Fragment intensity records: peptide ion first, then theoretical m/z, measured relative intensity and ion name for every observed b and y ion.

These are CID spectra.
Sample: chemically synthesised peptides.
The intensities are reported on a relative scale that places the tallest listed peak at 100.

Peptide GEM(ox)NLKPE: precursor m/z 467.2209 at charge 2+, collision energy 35
187.071 6 b2
245.113 100 y2
334.107 5 b3
373.208 40 y3
374.189 58 y6^2
393.694 1 b7^2
438.710 9 y7^2
448.150 4 b4
486.292 6 y4
561.234 56 b5
600.335 13 y5
689.329 37 b6
747.371 13 y6

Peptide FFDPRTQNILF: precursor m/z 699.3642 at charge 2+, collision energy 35
279.170 11 y2
295.144 4 b2
410.171 11 b3
494.782 1 y8^2
503.741 3 b8^2
552.296 6 y9^2
560.283 27 b9^2
616.825 100 b10^2
625.830 3 y10^2
634.356 3 y5
663.325 4 b5
764.373 1 b6
892.431 4 b7
988.557 17 y8
1006.474 4 b8
1103.584 7 y9
1119.558 27 b9
1232.642 2 b10

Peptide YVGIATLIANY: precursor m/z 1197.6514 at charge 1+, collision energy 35
367.161 4 y3
433.245 2 b4
480.245 4 y4
504.282 7 b5
593.329 7 y5
605.329 17 b6
694.377 18 y6
718.413 82 b7
765.414 13 y7
831.497 100 b8
878.498 2 y8
902.535 64 b9
935.520 17 y9
1016.578 80 b10
1034.588 2 y10

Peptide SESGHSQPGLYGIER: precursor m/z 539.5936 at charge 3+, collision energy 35
217.082 6 b2
304.114 5 b3
319.169 17 y5^2
357.146 4 b7^2
375.711 3 y6^2
405.672 2 b8^2
417.246 10 y3
434.183 17 b9^2
452.748 65 y8^2
474.267 66 y4
490.725 100 b10^2
498.194 1 b5
572.257 39 b11^2
600.768 11 b12^2
637.330 74 y5
657.333 7 y12^2
700.849 34 y13^2
713.285 24 b7
721.831 2 b14^2
750.414 9 y6
807.436 3 y7
867.359 6 b9
904.489 7 y8
980.443 12 b10

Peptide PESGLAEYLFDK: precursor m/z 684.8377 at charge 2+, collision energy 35
227.103 18 b2
262.140 8 y2
314.135 11 b3
371.156 5 b4
409.208 14 y3
443.221 3 y7^2
484.240 16 b5
499.763 9 y8^2
522.292 10 y4
528.274 2 y9^2
555.277 10 b6
636.311 7 y11^2
685.356 2 y5
814.398 26 y6
847.383 8 b8
885.435 65 y7
960.467 10 b9
998.519 10 y8
1055.541 22 y9
1107.536 7 b10
1142.573 100 y10
1222.563 10 b11
1271.615 11 y11

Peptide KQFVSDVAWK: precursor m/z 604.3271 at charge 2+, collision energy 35
257.161 7 b2
333.192 20 y2
402.716 2 y7^2
404.229 18 y3
476.250 1 y8^2
503.298 73 y4
531.274 52 b9^2
540.280 12 y9^2
590.330 4 b5
618.325 10 y5
705.357 84 y6
804.425 44 y7
875.462 27 b8
951.493 100 y8
1061.542 26 b9
1079.552 71 y9

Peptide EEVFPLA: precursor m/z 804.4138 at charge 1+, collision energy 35
259.092 2 b2
300.192 100 y3
358.161 18 b3
447.260 43 y4
505.229 36 b4
546.329 8 y5
602.282 14 b5
675.371 1 y6
715.366 49 b6

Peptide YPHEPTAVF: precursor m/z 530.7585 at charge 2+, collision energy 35
166.086 26 y1
265.155 12 y2
398.182 9 b3
448.219 79 b8^2
449.227 21 y8^2
725.325 4 b6
796.362 45 b7
800.394 1 y7
895.431 100 b8
897.446 3 y8

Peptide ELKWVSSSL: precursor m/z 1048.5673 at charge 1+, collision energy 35
371.229 7 b3
393.198 5 y4
492.266 12 y5
557.308 54 b4
656.377 100 b5
678.346 49 y6
743.409 33 b6
806.441 51 y7
830.441 43 b7
917.473 65 b8
919.525 26 y8

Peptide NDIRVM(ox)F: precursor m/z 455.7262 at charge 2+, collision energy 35
166.086 28 y1
230.077 44 b2
299.669 1 b5^2
313.122 20 y2
341.191 6 y5^2
343.161 37 b3
373.187 47 b6^2
398.705 13 y6^2
412.190 24 y3
499.262 19 b4
568.291 63 y4
598.331 19 b5
681.375 100 y5
745.366 40 b6
796.402 7 y6

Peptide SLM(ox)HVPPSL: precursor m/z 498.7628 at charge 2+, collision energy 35
201.123 7 b2
219.134 9 y2
316.187 18 y3
325.187 5 y6^2
341.173 10 b6^2
348.159 3 b3
389.699 18 b7^2
398.705 7 y7^2
413.239 87 y4
433.215 100 b8^2
455.247 11 y8^2
485.218 13 b4
512.308 2 y5
584.286 78 b5
649.367 4 y6
681.339 19 b6
778.392 6 b7
796.402 15 y7
865.424 17 b8

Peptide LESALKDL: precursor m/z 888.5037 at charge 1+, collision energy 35
330.166 4 b3
375.224 26 y3
401.203 14 b4
488.308 15 y4
514.287 44 b5
559.345 7 y5
642.382 20 b6
646.377 49 y6
757.409 100 b7
775.420 9 y7

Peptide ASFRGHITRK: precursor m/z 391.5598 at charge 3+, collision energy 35
147.113 1 y1
159.076 5 b2
259.176 18 y4^2
303.214 2 y2
306.145 8 b3
327.706 2 y5^2
328.667 46 b6^2
356.217 4 y6^2
385.209 100 b7^2
404.262 30 y3
434.267 4 y7^2
435.733 3 b8^2
462.246 2 b4
507.801 64 y8^2
513.783 11 b9^2
517.346 32 y4
519.267 2 b5
551.317 51 y9^2
656.326 17 b6